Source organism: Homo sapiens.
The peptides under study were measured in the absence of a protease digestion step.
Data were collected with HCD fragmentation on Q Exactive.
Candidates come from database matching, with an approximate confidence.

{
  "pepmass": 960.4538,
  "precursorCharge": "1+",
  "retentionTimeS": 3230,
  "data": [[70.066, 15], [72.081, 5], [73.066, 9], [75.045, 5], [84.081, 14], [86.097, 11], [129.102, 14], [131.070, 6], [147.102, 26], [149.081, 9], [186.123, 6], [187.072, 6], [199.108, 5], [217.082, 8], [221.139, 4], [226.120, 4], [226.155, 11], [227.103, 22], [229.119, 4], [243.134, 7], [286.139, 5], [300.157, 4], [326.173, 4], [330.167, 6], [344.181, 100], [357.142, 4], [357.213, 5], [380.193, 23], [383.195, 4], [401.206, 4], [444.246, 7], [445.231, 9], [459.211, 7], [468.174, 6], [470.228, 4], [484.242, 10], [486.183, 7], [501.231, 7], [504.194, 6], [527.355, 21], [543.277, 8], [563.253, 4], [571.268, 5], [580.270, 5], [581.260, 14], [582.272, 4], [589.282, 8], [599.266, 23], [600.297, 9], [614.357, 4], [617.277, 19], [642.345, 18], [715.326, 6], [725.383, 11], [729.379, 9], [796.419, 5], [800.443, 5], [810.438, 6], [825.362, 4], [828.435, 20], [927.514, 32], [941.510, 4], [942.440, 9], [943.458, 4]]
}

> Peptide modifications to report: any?
None.

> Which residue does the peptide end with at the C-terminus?
V, that is, valine.

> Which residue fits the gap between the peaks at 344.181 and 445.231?
Gap of 101.050 observed, consistent with residue mass 101.048 for threonine (T).

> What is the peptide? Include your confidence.
SELEGTPEV
Reliability: high

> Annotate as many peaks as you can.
{"Imm-P": 70.066, "Imm-V": 72.081, "Imm-L/I": 86.097, "b2": 217.082, "y2-H2O": 229.119, "int LEG": 300.157, "y3-H2O": 326.173, "b3": 330.167, "y3": 344.181, "int LEGT": 401.206, "y4": 445.231, "b4": 459.211, "y5-H2O": 484.242, "a6": 589.282, "b6-H2O": 599.266, "b6": 617.277, "b8-H2O": 825.362, "p-H2O": 942.440}

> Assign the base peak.
The annotation at m/z 344.181 is y3, which stands for the last 3 residues (PEV), charge 1+.

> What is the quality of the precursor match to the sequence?
Compared with the calculated m/z (960.4520), the error amounts to +1.8 ppm.

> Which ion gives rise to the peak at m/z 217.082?
The identity of the m/z 217.082 peak is b2: the first 2 residues (SE), charge 1+.